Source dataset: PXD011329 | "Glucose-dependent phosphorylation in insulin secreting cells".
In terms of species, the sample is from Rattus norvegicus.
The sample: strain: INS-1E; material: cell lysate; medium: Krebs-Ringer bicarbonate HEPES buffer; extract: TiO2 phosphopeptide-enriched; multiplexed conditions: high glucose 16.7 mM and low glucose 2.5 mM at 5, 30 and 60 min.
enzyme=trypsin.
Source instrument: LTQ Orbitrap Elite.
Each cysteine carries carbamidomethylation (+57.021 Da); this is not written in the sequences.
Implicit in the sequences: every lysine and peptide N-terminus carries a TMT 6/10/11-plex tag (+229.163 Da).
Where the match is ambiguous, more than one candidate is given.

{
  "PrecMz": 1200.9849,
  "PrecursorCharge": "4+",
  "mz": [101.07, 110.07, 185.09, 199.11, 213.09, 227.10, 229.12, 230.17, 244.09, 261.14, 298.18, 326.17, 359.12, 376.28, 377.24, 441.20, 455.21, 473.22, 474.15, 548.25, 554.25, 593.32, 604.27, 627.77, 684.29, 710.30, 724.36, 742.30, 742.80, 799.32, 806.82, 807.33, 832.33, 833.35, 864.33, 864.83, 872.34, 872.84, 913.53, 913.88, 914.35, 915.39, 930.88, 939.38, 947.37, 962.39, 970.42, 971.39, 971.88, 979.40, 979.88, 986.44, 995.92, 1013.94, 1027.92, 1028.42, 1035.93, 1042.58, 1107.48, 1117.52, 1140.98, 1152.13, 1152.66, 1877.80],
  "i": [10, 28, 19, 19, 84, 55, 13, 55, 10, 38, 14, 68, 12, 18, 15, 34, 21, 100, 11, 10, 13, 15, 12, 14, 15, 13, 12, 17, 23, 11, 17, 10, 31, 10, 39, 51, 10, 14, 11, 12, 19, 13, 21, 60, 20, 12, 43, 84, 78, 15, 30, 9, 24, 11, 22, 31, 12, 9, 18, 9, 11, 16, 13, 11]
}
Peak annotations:
473.22 → y(4)
971.39 → b(15)^2
326.17 → internal DLP
230.17 → whole tag
864.83 → y(12)-18^2
970.42 → b(6)
864.33 → b(13)^2
261.14 → y(2)
441.20 → internal PEVD
1028.42 → b(16)^2 iso1
110.07 → imm(H)
742.80 → b(11)^2 iso1
1027.92 → b(16)^2
455.21 → y(4)-18
1107.48 → b(7)
806.82 → b(12)^2
742.30 → b(11)^2
377.24 → b(1)
593.32 → b(3)
627.77 → b(8)^2
554.25 → b(7)^2
913.88 → b(14)^2
359.12 → internal GGDE
724.36 → b(4)
962.39 → b(15)-18^2
1140.98 → b(18)^2
913.53 → y(6)-64
244.09 → internal DGA
101.07 → imm(Q)
Best match: FSEMMDHM(ox)GGDEDVDLPEVDGADDDSQDS(ph)DDEKM(ox)PDLE
Assignment confidence: 0.55
Next best: FSEMMDHM(ox)GGDEDVDLPEVDGADDDS(ph)QDSDDEKM(ox)PDLE (prob. 0.35)
Too few site-determining ions to place the modification firmly.